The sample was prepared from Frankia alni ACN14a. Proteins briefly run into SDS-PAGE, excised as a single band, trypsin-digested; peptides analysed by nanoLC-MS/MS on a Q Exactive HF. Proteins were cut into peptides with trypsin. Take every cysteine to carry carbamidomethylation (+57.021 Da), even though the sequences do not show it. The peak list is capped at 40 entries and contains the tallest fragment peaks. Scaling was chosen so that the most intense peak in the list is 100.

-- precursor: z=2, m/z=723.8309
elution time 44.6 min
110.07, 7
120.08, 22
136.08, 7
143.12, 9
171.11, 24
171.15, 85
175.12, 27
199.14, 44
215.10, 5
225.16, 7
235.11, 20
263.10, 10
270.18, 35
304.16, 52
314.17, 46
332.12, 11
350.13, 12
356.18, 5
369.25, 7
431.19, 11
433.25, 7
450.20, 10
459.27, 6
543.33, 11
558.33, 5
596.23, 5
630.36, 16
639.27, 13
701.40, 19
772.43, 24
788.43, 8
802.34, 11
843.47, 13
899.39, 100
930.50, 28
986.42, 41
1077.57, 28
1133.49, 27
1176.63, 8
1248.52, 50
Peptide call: VVDFSPYGYDER (0.99)
Matched intensity: 68%
Backbone bonds with an ion: 8 of 11
Protein match: Polysaccharide biosynthesis protein with aminopeptidase-like domain (FRAAL6242, Q0RCG0)
Protein positions: 322-333
Species: Frankia alni
Assignments: 899.39: y(7)+, 171.15: a(2)+, 304.16: y(2)+, 1248.52: y(10)+, 314.17: b(3)+, 199.14: b(2)+, 986.42: y(8)+, 1133.49: y(9)+, 175.12: y(1)+, 120.08: F immonium, 235.11: internal FS, 639.27: y(5)+, 350.13: internal DFS, 332.12: internal DFS-H2O, 802.34: y(6)+, 263.10: internal DF, 450.20: y(7)++, 136.08: Y immonium, 596.23: internal PYGYD, 215.10: internal VD
Likely co-fragmented peptide: AVVVFSAAASPATVR/2 at m/z 723.41, with 171.11: b(2)+, 270.18: b(3)+, 369.25: b(4)+, 543.33: y(5)+, 630.36: y(6)+, 701.40: y(7)+, 772.43: y(8)+, 843.47: y(9)+, 930.50: y(10)+, 1077.57: y(11)+, 1176.63: y(12)+